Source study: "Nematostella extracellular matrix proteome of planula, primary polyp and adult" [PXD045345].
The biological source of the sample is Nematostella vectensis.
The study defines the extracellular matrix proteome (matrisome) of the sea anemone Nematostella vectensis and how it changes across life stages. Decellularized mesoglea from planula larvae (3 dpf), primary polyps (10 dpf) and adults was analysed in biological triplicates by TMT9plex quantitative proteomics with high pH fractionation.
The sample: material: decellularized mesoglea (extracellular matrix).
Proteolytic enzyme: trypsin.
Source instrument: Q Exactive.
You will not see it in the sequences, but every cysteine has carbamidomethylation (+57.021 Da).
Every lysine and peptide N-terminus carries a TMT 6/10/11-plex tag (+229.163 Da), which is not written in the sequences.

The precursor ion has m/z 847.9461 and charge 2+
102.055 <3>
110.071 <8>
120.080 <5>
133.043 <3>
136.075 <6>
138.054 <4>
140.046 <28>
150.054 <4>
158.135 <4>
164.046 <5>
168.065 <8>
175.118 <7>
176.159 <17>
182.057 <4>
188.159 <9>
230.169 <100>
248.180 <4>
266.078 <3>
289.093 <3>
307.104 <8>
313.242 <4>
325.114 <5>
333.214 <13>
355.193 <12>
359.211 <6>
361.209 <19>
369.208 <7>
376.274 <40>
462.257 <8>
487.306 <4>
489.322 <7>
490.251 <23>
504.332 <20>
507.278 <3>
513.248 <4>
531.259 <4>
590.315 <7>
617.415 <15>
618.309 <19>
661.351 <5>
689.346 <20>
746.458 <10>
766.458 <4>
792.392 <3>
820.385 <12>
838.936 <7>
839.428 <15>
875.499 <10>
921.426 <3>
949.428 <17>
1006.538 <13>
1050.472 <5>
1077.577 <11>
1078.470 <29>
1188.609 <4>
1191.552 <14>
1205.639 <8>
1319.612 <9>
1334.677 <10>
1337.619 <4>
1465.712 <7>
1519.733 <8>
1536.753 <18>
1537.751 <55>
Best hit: MEQAMEELQK (0.99)
Explained intensity: 63%
Cleavages seen: 9 of 9
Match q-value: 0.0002
Observed mass: 1693.878 Da
Interpreted peaks: 376.274: y1 +K, 504.332: y2 +Q, 617.415: y3 +L, 746.458: y4 +E, 875.499: y5 +E, 1006.538: y6 +M, 1077.577: y7 +A, 1205.639: y8 +Q, 1334.677: y9 +E, 361.209: b1 +M, 490.251: b2 +E, 618.309: b3 +Q, 689.346: b4 +A, 820.385: b5 +M, 949.428: b6 +E, 1078.470: b7 +E, 1191.552: b8 +L, 1319.612: b9 +Q, 487.306: y2-NH3, 1188.609: y8-NH3, 333.214: a1, 462.257: a2, 590.315: a3, 661.351: a4, 792.392: a5, 1050.472: a7, 838.936: precursor-H2O^2+, 839.428: precursor-NH3^2+, 102.055: immonium E, 230.169: whole tag